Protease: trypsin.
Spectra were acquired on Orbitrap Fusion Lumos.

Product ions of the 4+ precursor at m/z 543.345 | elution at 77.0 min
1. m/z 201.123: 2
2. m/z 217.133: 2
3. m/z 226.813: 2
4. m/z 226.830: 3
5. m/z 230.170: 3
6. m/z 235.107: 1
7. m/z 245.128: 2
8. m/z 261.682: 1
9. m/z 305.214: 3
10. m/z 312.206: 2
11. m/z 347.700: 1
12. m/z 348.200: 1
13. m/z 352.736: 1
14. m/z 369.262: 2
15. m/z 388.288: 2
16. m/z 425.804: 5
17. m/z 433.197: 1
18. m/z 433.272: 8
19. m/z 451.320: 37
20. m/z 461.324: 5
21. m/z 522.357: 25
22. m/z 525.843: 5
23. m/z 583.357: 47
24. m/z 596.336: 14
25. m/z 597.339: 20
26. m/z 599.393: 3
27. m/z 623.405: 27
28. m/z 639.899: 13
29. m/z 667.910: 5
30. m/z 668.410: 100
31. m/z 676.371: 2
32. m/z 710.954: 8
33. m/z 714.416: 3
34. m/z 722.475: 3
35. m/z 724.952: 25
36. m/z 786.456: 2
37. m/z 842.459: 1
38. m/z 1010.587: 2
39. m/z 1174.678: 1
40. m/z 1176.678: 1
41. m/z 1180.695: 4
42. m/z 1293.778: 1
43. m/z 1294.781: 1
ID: (+304.21)-K(+304.21)IAEDLGLVTAK(+304.21)
Certainty: confident
Also possible: none close
Mods: a TMTpro tag on the N-terminus, a TMTpro tag on K1 and a TMTpro tag on K12
Chemical formula: C80[13C]21H175N17[15N]6O27
Theoretical neutral mass: 2169.3554 Da
Matched intensity: 76%
Bonds covered: 11 of 11
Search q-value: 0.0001
Measured neutral mass: 2169.351 Da
Peaks accounted for: [(201.123, "int VT"), (261.682, "y2^2+"), (305.214, "cleaved tag"), (312.206, "y3^2+"), (352.736, "y4-18^2+"), (369.262, "b1^2+"), (425.804, "b2^2+"), (451.320, "y1"), (461.324, "b3^2+"), (522.357, "y2"), (525.843, "b4^2+"), (583.357, "b5^2+"), (623.405, "y3"), (639.899, "b6^2+"), (668.410, "b7^2+"), (722.475, "y4"), (724.952, "b8^2+")]